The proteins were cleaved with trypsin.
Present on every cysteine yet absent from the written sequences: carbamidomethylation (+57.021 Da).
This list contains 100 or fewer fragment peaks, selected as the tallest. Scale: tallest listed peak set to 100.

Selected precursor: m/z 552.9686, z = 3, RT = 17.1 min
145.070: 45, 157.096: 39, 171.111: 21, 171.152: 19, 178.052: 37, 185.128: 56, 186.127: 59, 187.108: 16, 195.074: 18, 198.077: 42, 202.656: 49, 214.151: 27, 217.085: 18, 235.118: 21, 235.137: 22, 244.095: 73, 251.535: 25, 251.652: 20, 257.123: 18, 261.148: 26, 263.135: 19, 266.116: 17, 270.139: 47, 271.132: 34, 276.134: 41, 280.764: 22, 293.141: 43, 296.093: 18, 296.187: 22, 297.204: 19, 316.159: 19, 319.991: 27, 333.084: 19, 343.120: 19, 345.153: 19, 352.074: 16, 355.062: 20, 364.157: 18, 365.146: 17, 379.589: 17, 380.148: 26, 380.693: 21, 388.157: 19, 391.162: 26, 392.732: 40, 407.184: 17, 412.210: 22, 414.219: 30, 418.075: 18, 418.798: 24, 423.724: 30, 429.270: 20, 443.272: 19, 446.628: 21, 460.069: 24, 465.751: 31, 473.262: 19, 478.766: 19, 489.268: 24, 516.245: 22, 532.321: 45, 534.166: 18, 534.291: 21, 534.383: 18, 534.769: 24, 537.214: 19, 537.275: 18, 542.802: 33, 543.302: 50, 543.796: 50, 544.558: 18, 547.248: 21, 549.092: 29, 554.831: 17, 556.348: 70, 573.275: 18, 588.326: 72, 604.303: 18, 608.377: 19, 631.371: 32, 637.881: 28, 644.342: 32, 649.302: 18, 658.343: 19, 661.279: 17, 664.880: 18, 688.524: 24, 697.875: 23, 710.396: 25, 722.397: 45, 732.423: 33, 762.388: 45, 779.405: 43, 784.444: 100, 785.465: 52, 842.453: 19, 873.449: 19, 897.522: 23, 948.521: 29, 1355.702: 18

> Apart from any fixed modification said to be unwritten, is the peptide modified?
Yes, report oxidation on M6.

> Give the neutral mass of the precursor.
1655.884 Da [(m/z − 1.00728) × 3].

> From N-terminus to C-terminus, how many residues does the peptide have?
16 residues long.

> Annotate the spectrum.
y_3 +GGK = 261.148, y_5 +LD = 489.268, y_6 +V = 588.326, y_8 +PV = 784.444, y_8²⁺ = 392.732, y_9 +L = 897.522, y_12²⁺ +DM(+15.99)K = 644.342, y_14²⁺ +GV = 722.397, y_15²⁺ +N = 779.405, b_3 +VNG = 271.132, b_7²⁺ = 380.693, b_8 +L = 873.449, y_2-NH3 = 187.108, a_2 = 186.127

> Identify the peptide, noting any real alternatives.
1. VNGVDM(+15.99)KLPVVLDGGK (near certain, 99%)

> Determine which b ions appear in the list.
b3, b7 and b8.

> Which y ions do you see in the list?
y3, y5, y6, y8, y9, y12, y14 and y15.

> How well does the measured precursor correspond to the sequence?
With a calculated m/z of 552.9712, the error comes to -4.6 ppm.